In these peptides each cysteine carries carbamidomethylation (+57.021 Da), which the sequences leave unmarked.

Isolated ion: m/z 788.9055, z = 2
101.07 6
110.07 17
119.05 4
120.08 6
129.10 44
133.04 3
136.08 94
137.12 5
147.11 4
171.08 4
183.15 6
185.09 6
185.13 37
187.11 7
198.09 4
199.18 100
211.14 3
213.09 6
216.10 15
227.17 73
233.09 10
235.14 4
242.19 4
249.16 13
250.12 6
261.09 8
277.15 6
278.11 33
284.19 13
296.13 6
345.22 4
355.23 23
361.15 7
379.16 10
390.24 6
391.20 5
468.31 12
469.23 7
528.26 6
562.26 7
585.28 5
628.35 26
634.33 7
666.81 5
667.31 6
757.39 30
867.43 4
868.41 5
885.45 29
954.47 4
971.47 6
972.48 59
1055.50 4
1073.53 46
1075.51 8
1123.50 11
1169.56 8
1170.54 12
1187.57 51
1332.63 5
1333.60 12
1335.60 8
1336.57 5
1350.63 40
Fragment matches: 185.13 (y1 +R[+10.0083]), 284.19 (y2 +V), 355.23 (y3 +A), 468.31 (y4 +L), 628.35 (y5 +C), 757.39 (y6 +E), 885.45 (y7 +Q), 972.48 (y8 +S), 1073.53 (y9 +T), 1187.57 (y10 +N), 1350.63 (y11 +Y), 227.17 (b2 +IL), 390.24 (b3 +Y), 867.43 (y7-H2O), 868.41 (y7-NH3), 954.47 (y8-H2O), 528.26 (y9-H2O++), 1169.56 (y10-H2O), 1170.54 (y10-NH3), 585.28 (y10-H2O++), 1332.63 (y11-H2O), 1333.60 (y11-NH3), 666.81 (y11-H2O++), 667.31 (y11-NH3++), 199.18 (a2), 198.09 (int. NT-H2O), 216.10 (int. NT), 249.16 (int. LY-CO), 250.12 (int. YN-CO), 277.15 (int. LY), 278.11 (int. YN), 361.15 (int. YNT-H2O), 379.16 (int. YNT), 391.20 (int. LYN), 101.07 (imm Q), 133.04 (imm C(cam)), 136.08 (imm Y)
Plausible peptides:
1) ILYNTSQECLAVR[+10.0083] | 99%
Formula: C61[13C]6H111N15[15N]4O22S; Intensity explained: 80%; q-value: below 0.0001; Taxon: Homo sapiens; Neutral mass: 1575.796 Da

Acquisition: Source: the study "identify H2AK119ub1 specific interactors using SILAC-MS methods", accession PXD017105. organism=Homo sapiens. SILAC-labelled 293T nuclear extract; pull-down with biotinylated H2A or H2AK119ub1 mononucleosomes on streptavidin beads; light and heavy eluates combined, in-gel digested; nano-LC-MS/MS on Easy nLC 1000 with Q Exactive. Experimental condition: strain: HEK293T; material: nuclear extract pull-down; extract: mononucleosome pull-down, in-gel digest; bait: H2AK119ub1 mononucleosome and unmodified H2A mononucleosome mixed. Protein digestion was performed with trypsin. Note that the data were acquired on Q Exactive with HCD fragmentation.